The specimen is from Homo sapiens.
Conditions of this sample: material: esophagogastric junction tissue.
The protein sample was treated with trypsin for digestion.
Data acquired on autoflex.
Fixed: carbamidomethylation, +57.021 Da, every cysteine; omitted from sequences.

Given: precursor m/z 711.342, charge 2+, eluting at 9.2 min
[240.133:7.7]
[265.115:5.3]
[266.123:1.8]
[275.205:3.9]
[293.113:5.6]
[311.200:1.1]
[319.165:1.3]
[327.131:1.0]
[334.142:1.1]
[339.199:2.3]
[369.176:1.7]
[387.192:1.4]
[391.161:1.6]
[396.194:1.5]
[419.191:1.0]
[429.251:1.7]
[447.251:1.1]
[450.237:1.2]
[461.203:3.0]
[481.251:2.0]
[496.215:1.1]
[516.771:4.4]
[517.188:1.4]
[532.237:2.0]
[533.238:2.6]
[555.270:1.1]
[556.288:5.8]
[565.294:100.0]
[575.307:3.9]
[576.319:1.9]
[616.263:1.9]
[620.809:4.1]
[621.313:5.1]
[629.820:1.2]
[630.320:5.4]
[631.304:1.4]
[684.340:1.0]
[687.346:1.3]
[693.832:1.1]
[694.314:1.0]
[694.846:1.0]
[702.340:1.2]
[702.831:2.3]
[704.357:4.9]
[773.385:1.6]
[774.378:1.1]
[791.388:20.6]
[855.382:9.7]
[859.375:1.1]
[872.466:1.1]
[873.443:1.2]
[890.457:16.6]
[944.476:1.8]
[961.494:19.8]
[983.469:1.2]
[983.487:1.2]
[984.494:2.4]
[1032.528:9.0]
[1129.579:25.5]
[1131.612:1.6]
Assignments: 275.205 is y2 +KK, 447.251 is y4 +GD, 575.307 is y5 +Q, 704.357 is y6 +E, 791.388 is y7 +S, 396.194 is y7^2+, 890.457 is y8 +V, 961.494 is y9 +A, 481.251 is y9^2+, 1032.528 is y10 +A, 516.771 is y10^2+, 1129.579 is y11 +P, 565.294 is y11^2+, 629.820 is y12^2+ +E, 293.113 is b2 +YE, 461.203 is b4 +PA, 532.237 is b5 +A, 631.304 is b6 +V, 429.251 is y4-H2O, 773.385 is y7-H2O, 387.192 is y7-H2O^2+, 873.443 is y8-NH3, 944.476 is y9-NH3, 556.288 is y11-H2O^2+, 620.809 is y12-H2O^2+, 621.313 is y12-NH3^2+, 265.115 is a2, 702.340 is precursor-H2O^2+, 702.831 is precursor-NH3^2+, 240.133 is internal-PAA, 339.199 is internal-PAAV, 369.176 is internal-EPAA
Rank 1: YEPAAVSEQGDKK
Chance of being right: 99%
Formula: C61H96N16O23
Calculated mass: 1420.6834 Da
Intensity explained: 84%
Bonds covered: 10 of 12
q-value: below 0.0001
Protein: Sodium/potassium-transporting ATPase subunit alpha-1 (ATP1A1, P05023)
Location: 10-22
Precursor neutral mass: 1420.669 Da
Residues whose order the peaks leave open: G10-D11